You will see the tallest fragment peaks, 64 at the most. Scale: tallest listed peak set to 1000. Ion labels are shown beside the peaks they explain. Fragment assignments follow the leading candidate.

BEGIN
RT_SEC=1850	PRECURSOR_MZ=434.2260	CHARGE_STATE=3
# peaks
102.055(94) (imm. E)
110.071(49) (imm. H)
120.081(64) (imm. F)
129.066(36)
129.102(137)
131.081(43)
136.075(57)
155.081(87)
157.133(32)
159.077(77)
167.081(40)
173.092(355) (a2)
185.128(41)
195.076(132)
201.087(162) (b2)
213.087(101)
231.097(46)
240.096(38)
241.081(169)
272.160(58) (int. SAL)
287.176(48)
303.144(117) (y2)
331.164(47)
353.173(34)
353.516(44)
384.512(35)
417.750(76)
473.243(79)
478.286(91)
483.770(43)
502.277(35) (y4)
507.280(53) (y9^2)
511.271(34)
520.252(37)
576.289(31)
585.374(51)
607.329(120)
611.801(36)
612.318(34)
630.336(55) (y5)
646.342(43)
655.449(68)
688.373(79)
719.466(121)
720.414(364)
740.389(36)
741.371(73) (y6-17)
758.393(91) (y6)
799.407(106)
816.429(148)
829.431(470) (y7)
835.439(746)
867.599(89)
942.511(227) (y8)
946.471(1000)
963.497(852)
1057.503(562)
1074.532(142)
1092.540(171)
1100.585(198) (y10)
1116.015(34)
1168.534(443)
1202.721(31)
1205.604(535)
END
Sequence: AESALAQQAKHF - very high
Modified residues: none
Calculated monoisotopic mass: 1299.6571 Da
Error: -0.8 ppm
Backbone bonds with an ion: 8 of 11
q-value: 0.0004
Protein: Kinesin-like protein KIF2C (KIF2C, Q99661)
Neutral mass: 1299.656 Da
Residues the ladder does not order: A1-E2, A9-K10, H11-F12

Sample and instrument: The specimen is from Homo sapiens. Was there a digestion step? No, the peptides were measured without protease treatment. Measured on Orbitrap Fusion Lumos.